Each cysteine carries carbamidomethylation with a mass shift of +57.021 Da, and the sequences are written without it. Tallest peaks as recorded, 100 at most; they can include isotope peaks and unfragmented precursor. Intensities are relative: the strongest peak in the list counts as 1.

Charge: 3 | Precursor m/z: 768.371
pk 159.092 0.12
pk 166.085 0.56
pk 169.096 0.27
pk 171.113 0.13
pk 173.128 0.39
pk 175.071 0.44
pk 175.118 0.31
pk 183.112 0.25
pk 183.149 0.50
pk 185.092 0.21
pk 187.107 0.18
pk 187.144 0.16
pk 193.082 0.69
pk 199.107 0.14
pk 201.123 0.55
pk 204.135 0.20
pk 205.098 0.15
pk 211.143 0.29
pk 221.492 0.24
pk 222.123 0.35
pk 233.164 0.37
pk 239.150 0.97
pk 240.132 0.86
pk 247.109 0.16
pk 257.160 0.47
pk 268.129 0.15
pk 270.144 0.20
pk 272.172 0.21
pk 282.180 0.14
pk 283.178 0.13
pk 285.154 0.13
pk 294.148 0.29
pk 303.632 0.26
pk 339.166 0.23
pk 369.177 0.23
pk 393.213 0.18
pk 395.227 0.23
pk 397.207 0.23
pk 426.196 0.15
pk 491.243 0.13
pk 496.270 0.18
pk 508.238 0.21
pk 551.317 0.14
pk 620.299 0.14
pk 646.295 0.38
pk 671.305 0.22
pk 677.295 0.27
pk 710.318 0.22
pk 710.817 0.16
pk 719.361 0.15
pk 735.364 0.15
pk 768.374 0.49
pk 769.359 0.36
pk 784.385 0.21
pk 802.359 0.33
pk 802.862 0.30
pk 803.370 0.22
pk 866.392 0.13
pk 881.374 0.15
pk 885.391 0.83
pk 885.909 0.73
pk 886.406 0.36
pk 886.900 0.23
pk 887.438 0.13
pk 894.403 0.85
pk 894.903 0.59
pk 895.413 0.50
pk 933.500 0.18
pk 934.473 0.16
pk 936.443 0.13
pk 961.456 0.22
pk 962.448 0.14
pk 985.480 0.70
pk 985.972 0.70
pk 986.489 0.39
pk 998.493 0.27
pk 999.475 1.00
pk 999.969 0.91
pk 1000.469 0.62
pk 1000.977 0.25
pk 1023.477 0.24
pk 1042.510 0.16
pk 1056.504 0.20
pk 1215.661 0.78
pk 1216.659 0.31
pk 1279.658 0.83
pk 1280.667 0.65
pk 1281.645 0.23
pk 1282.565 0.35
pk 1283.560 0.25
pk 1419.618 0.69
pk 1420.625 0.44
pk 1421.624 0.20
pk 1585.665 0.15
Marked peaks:
mz,ion
193.08,y2 +SS
719.36,y14^2
646.30,b6
1282.57,b12
1419.62,b13 +H
710.32,b13^2
802.36,b15^2 +PS
894.40,b17^2 +PS
999.48,b19^2 +PL
175.07,y2-18
885.39,b17-18^2
768.37,p^3
369.18,internal PSPS
395.23,internal PSPL
710.82,b13^2 isotope
802.86,b15^2 isotope
803.37,b15^2 2nd isotope
894.90,b17^2 isotope
999.97,b19^2 isotope
1000.47,b19^2 2nd isotope
1000.98,b19^2 3rd isotope
1283.56,b12 isotope
1420.63,b13 isotope
1421.62,b13 2nd isotope
Peptide candidates:
#1 RSAAEMYGSVTEHPSPSPLLSS | strong
Modified residues: none
Elemental formula: C98H155N27O35S
Calculated mass: 2302.0900 Da
Intensity explained: 34%
Backbone bonds with an ion: 8 of 21
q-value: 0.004
Source protein: Heterogeneous nuclear ribonucleoproteins C1/C2 (HNRNPC, P07910)
Neutral mass: 2302.091 Da
Termini: one end was not made by the enzyme
Order not shown by the fragments: R1-M6, Y7-G8, S9-E12, P14-S15, P16-S17, P18-L19

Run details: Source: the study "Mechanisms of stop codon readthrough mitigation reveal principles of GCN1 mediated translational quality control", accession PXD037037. Organisms in this study: Caenorhabditis elegans and Homo sapiens. The protease used was trypsin. Mass spectrometer: Q Exactive HF. Fragmentation method: HCD.